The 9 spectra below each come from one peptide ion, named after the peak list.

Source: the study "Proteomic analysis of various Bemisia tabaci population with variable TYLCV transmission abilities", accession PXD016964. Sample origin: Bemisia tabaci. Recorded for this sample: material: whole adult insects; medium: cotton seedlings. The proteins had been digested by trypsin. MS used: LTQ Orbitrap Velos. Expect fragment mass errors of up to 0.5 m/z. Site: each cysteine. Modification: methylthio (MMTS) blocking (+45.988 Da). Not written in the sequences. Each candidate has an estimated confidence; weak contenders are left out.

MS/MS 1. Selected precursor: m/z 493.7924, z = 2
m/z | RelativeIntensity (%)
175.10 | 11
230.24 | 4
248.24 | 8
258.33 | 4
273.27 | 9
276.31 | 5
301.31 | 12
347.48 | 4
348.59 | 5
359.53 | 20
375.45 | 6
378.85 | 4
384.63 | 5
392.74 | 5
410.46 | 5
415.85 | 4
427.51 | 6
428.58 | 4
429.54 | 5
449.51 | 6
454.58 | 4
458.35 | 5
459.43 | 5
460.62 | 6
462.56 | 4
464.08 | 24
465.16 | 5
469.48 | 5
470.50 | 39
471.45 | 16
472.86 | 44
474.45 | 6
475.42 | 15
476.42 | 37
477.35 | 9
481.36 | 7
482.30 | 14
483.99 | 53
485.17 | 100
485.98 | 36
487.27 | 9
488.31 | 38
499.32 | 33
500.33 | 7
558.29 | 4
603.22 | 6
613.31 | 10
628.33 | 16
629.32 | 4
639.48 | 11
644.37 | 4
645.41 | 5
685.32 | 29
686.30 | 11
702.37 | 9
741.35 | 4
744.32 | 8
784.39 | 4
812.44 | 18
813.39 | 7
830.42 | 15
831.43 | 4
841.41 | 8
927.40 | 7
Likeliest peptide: RKVDEIAR
Match probability: 99%
Chemical formula: C41H75N15O13; Explained intensity: 40%; Precursor neutral mass: 985.570 Da
Labelled peaks: 175.10: y1, 488.31: y4, 603.22: y5, 702.37: y6, 830.42: y7, 415.85: y7^2, 499.32: b4, 628.33: b5, 741.35: b6, 812.44: b7, 685.32: y6-NH3, 481.36: b4-H2O, 482.30: b4-NH3, 485.17: precursor-H2O^2, 500.33: b4+i, 629.32: b5+i, 686.30: y6-NH3+i, 831.43: y7+i

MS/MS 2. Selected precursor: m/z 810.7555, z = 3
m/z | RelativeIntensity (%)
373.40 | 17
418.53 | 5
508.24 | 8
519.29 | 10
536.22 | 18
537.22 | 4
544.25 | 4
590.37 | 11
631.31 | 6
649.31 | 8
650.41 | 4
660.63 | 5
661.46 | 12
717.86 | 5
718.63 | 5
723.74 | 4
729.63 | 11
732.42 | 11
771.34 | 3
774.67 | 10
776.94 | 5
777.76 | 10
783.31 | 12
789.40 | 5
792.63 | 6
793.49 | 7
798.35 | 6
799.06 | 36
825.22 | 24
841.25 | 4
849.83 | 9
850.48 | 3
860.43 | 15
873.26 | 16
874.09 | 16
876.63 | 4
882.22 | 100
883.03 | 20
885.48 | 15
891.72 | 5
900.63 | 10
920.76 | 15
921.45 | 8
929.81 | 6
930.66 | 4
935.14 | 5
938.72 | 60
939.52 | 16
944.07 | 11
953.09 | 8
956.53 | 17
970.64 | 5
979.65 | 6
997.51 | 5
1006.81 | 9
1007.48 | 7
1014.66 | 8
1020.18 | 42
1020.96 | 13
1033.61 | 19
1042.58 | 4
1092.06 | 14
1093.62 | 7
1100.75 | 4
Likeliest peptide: TEELASPLTSVIEEAGAAAATAVTK
Match probability: 90%
Chemical formula: C104H176N26O40; Explained intensity: 20%; Precursor neutral mass: 2429.245 Da
Labelled peaks: 519.29: y5, 590.37: y6, 661.46: y7, 732.42: y8, 860.43: y10, 900.63: y19^2, 944.07: y20^2, 979.65: y21^2, 544.25: b5, 631.31: b6, 849.83: b17^2, 885.48: b18^2, 956.53: b20^2, 1033.61: b22-H2O^2

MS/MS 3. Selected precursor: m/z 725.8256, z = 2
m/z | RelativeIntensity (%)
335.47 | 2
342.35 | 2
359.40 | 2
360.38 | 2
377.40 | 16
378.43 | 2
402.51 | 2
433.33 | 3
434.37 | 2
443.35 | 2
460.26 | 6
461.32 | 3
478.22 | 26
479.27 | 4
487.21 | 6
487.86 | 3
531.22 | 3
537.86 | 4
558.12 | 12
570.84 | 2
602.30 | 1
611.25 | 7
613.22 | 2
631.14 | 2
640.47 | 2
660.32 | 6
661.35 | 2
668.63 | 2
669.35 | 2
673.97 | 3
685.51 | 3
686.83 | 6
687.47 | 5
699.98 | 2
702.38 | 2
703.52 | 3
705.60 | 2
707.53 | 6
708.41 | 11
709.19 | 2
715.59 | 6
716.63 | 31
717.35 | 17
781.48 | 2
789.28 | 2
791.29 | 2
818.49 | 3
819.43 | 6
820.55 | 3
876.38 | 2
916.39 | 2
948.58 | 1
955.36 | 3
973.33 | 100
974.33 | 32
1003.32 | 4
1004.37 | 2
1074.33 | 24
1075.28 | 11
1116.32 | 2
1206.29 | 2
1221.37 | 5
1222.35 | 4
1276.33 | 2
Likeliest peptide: NDFTPSEEEQVR
Match probability: 99%
Chemical formula: C60H91N17O25; Explained intensity: 70%; Precursor neutral mass: 1449.637 Da
Labelled peaks: 531.22: y4, 660.32: y5, 789.28: y6, 876.38: y7, 973.33: y8, 487.21: y8^2, 1074.33: y9, 537.86: y9^2, 1221.37: y10, 611.25: y10^2, 377.40: b3, 478.22: b4, 791.29: b7, 955.36: y8-H2O, 460.26: b4-H2O, 558.12: b5-NH3, 716.63: precursor-H2O^2, 378.43: b3+i, 479.27: b4+i, 661.35: y5+i, 974.33: y8+i, 1075.28: y9+i, 1222.35: y10+i

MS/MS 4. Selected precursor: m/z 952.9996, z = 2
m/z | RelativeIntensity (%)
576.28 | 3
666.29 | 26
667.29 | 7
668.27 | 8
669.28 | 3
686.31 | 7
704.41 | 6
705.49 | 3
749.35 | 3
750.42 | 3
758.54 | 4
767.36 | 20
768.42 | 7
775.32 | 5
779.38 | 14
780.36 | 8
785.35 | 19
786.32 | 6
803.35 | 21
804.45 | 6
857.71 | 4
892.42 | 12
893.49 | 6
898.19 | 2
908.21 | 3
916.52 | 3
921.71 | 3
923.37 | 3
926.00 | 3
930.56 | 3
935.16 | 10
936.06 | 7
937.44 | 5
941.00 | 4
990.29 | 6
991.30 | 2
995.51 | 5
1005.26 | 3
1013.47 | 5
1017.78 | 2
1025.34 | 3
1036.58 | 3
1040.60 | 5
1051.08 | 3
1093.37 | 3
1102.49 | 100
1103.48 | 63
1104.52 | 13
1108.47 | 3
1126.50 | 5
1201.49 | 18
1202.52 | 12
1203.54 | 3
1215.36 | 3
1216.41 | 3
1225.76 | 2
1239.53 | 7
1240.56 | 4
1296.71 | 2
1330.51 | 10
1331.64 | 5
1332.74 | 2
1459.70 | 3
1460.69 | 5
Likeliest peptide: VGSTTEEVPIIIGGEEFK
Match probability: 99%
Chemical formula: C85H137N19O30; Explained intensity: 71%; Precursor neutral mass: 1903.985 Da
Labelled peaks: 666.29: y6, 779.38: y7, 892.42: y8, 1102.49: y10, 1201.49: y11, 1330.51: y12, 1459.70: y13, 704.41: b7, 803.35: b8, 1013.47: b10, 1126.50: b11, 1239.53: b12, 1296.71: b13, 686.31: b7-H2O, 785.35: b8-H2O, 995.51: b10-H2O, 1108.47: b11-H2O, 775.32: a8, 667.29: y6+i, 705.49: b7+i, 780.36: y7+i, 786.32: b8-H2O+i, 804.45: b8+i, 893.49: y8+i, 1103.48: y10+i, 1202.52: y11+i, 1240.56: b12+i, 1331.64: y12+i

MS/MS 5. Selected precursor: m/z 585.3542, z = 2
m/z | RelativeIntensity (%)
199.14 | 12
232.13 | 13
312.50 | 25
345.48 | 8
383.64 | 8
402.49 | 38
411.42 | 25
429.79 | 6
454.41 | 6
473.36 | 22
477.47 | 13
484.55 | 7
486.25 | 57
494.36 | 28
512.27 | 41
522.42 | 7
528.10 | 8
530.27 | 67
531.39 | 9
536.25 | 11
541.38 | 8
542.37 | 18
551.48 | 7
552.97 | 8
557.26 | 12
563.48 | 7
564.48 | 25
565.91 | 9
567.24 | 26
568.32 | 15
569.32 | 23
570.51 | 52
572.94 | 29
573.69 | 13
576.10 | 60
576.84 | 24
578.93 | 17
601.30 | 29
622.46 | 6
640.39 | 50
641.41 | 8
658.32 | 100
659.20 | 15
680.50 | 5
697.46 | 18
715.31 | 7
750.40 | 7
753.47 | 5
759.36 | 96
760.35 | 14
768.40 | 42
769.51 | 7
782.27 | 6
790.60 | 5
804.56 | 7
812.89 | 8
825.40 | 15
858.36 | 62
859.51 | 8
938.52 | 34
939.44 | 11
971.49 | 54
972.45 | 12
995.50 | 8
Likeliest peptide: VVIVTGAGAGLGR
Match probability: 99%
Chemical formula: C51H92N16O15; Explained intensity: 67%; Precursor neutral mass: 1168.694 Da
Labelled peaks: 232.13: y2, 473.36: y5, 530.27: y6, 601.30: y7, 658.32: y8, 759.36: y9, 858.36: y10, 429.79: y10^2, 971.49: y11, 486.25: y11^2, 199.14: b2, 512.27: b5, 569.32: b6, 640.39: b7, 697.46: b8, 768.40: b9, 825.40: b10, 938.52: b11, 995.50: b12, 494.36: b5-H2O, 622.46: b7-H2O, 750.40: b9-H2O, 541.38: a6, 576.10: precursor-H2O^2, 531.39: y6+i, 641.41: b7+i, 659.20: y8+i, 760.35: y9+i, 769.51: b9+i, 859.51: y10+i, 939.44: b11+i, 972.45: y11+i

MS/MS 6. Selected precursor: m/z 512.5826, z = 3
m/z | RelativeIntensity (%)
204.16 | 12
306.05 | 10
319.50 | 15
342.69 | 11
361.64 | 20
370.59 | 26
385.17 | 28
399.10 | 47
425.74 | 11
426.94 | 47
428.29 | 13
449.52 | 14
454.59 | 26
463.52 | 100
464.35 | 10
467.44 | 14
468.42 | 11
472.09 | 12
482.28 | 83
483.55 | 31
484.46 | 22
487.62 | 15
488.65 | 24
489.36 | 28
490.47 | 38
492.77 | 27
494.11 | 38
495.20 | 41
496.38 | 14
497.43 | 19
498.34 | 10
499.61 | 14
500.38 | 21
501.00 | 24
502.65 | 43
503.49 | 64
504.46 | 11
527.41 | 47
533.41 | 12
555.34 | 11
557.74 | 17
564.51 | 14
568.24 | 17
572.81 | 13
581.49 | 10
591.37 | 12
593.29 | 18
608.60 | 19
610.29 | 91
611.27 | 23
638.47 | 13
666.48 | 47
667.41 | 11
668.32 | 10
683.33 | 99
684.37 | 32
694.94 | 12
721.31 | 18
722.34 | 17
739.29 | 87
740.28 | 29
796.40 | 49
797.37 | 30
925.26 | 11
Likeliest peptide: KPEAAADIEQYDGK selected as M+1
Match probability: 90%
Alternative assignments: VAARPDENFEYPK 5%
More than one peptide fits the precursor and some of the fragments.
Chemical formula: C66H103N17O25; Explained intensity: 51%; Precursor neutral mass: 1534.726 Da (M+1 peak)
Labelled peaks, assuming the first: 204.16: y2, 482.28: y4, 610.29: y5, 739.29: y6, 426.94: y7^2, 555.34: y10^2, 568.24: b6, 683.33: b7, 796.40: b8, 399.10: b8^2, 463.52: b9^2, 527.41: b10^2, 666.48: b12^2, 593.29: y5-NH3, 721.31: y6-H2O, 694.94: b13^2 or y13-H2O^2, 611.27: y5+i, 684.37: b7+i, 740.28: y6+i, 797.37: b8+i

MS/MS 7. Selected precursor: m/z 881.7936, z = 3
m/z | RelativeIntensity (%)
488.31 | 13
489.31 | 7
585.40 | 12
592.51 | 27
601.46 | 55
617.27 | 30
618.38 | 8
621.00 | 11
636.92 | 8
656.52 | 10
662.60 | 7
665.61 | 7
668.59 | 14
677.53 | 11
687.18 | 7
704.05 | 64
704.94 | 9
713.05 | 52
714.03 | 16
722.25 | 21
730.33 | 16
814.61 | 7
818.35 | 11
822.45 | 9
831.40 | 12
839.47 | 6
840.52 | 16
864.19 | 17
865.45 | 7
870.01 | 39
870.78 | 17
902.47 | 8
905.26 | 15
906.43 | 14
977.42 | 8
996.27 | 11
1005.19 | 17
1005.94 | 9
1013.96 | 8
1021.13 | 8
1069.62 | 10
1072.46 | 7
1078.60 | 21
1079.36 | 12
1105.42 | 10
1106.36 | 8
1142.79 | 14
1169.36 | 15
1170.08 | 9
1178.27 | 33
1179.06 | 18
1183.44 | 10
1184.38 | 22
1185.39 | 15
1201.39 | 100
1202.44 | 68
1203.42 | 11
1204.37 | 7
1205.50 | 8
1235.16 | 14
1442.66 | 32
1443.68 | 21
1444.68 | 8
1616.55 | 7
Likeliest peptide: LASVMTPLDKLTTAPSDATLEQANR
Match probability: 99%
Chemical formula: C112H191N31O40S; Explained intensity: 57%; Precursor neutral mass: 2642.359 Da
Labelled peaks: 488.31: y4, 617.27: y5, 730.33: y6, 831.40: y7, 902.47: y8, 1201.39: y11, 601.46: y11^2, 636.92: y12^2, 687.18: y13^2, 1021.13: y19^2, 585.40: b11^2, 1442.66: b14, 722.25: b14^2, 1013.96: b20^2, 1078.60: b21^2, 1142.79: b22^2, 1178.27: b23^2, 1235.16: b24^2, 1183.44: y11-H2O, 1184.38: y11-NH3, 713.05: b14-H2O^2, 1005.19: b20-H2O^2, 1069.62: b21-H2O^2, 618.38: y5+i, 1185.39: y11-NH3+i, 1202.44: y11+i, 1443.68: b14+i

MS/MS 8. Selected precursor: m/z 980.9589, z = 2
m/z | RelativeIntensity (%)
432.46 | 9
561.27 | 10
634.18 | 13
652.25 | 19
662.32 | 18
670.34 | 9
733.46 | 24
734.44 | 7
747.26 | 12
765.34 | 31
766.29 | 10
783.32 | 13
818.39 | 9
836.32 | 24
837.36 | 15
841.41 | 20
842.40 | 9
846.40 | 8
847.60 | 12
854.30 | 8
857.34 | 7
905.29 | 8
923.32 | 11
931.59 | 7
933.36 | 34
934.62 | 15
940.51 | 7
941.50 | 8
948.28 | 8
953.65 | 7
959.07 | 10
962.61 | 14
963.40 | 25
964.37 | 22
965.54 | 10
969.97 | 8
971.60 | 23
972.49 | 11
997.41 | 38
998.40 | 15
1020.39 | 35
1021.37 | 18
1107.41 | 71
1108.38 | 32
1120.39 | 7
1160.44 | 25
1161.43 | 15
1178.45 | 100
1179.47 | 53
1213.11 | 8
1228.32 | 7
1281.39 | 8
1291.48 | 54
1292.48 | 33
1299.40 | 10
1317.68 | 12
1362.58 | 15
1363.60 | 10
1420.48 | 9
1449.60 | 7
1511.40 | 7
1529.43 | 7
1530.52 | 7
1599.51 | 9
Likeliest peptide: TFGCGSAIASSSLATEWVK
Match probability: 99%
Chemical formula: C85H133N21O28S2; Explained intensity: 54%; Precursor neutral mass: 1959.903 Da
Labelled peaks: 561.27: y4, 662.32: y5, 846.40: y7, 933.36: y8, 1020.39: y9, 1107.41: y10, 1178.45: y11, 1291.48: y12, 1362.58: y13, 1449.60: y14, 857.34: y17^2, 783.32: b8, 854.30: b9, 1228.32: b13, 1299.40: b14, 1529.43: b16, 1160.44: y11-H2O, 923.32: b10-H2O, 1281.39: b14-H2O, 1511.40: b16-H2O, 1021.37: y9+i, 1108.38: y10+i, 1179.47: y11+i, 1292.48: y12+i, 1363.60: y13+i, 1530.52: b16+i

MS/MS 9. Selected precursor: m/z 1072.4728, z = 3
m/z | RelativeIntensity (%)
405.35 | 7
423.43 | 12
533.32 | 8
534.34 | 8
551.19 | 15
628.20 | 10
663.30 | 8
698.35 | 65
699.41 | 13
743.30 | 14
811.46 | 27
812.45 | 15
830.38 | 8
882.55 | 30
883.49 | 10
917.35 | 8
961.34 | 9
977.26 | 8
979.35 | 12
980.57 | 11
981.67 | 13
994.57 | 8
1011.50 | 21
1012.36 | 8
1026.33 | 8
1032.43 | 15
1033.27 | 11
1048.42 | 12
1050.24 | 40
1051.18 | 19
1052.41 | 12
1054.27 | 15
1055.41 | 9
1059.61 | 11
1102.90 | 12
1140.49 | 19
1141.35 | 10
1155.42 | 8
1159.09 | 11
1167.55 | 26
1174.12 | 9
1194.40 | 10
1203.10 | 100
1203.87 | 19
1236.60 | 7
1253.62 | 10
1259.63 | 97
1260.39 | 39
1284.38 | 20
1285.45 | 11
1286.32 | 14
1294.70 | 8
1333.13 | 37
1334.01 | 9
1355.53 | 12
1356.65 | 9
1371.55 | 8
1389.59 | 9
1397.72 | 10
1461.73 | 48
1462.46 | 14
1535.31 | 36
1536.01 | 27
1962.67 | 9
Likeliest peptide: VEGNDIDSCAPIEDLSEELEEAIFQEFK
Match probability: 90%
Chemical formula: C138H211N31O53S2; Explained intensity: 69%; Precursor neutral mass: 3214.397 Da
Labelled peaks: 551.19: y4, 698.35: y5, 811.46: y6, 882.55: y7, 1011.50: y8, 1140.49: y9, 1253.62: y10, 1294.70: y22^2, 628.20: b6, 743.30: b7, 830.38: b8, 979.35: b9, 1050.24: b10, 1389.59: b13, 917.35: b17^2, 1962.67: b18, 1102.90: b20^2, 1167.55: b21^2, 1203.10: b22^2, 1259.63: b23^2, 1333.13: b24^2, 1461.73: b26^2, 1535.31: b27^2, 405.35: y3-H2O, 533.32: y4-H2O, 1236.60: y10-NH3, 961.34: b9-H2O, 1032.43: b10-H2O, 1371.55: b13-H2O, 699.41: y5+i, 812.45: y6+i, 883.49: y7+i, 1012.36: y8+i, 1033.27: b10-H2O+i, 1051.18: b10+i, 1141.35: y9+i